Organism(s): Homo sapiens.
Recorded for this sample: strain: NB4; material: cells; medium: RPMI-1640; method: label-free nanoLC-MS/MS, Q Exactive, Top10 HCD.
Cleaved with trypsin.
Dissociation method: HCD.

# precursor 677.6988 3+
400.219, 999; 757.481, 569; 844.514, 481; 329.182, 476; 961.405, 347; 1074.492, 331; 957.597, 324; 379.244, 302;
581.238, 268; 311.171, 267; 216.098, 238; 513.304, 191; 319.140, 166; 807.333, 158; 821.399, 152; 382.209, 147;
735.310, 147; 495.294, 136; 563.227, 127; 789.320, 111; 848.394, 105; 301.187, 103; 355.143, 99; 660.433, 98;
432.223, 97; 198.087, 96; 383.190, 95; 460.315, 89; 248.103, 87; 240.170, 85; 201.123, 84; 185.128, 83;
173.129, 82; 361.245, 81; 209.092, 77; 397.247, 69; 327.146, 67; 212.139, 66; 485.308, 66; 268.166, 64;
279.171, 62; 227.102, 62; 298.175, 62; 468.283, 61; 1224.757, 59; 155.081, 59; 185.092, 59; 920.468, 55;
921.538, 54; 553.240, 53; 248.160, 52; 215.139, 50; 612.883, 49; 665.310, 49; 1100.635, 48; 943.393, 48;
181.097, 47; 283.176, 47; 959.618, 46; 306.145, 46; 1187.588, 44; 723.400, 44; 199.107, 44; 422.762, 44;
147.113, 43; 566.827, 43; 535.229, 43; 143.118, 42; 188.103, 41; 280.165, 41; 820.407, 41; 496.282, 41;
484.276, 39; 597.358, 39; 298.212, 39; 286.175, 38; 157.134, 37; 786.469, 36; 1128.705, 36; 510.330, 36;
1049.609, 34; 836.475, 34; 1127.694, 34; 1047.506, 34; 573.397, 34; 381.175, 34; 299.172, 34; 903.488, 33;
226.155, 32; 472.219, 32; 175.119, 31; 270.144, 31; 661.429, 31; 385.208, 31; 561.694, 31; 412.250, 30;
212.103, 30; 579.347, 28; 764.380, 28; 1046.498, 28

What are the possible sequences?
EPPPC[+57.0215]PEPGILSPSIVLTK
Probability correct: 0.99

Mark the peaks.
147.11 y1, 248.16 y2, 361.25 y3, 460.32 y4, 573.40 y5, 660.43 y6, 757.48 y7, 379.24 y7 2+, 844.51 y8, 422.76 y8 2+, 957.60 y9, 1127.69 y11, 1224.76 y12, 612.88 y12 2+, 227.10 b2, 581.24 b5, 807.33 b7, 961.41 b9, 1074.49 b10, 209.09 b2-H2O, 306.15 b3-H2O, 563.23 b5-H2O, 789.32 b7-H2O, 943.39 b9-H2O, 199.11 a2, 553.24 a5, 1046.50 a10, 268.17 int PGI, 280.17 int LSP-H2O, 298.18 int LSP, 355.14 int PPC[+57.0215], 381.18 int PEPG, 385.21 int LSPS, 397.25 int PSIV, 468.28 int PGILS, 510.33 int PSIVL, 1047.51 a10 iso1, 1128.71 y11 iso1

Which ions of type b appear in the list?
b2, b5, b7, b9 and b10.

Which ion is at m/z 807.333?
For m/z 807.333, the assignment is b7: the first 7 residues (EPPPCPE), charge 1+.

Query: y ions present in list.
y1, y2, y3, y4, y5, y6, y7, y8, y9, y11 and y12.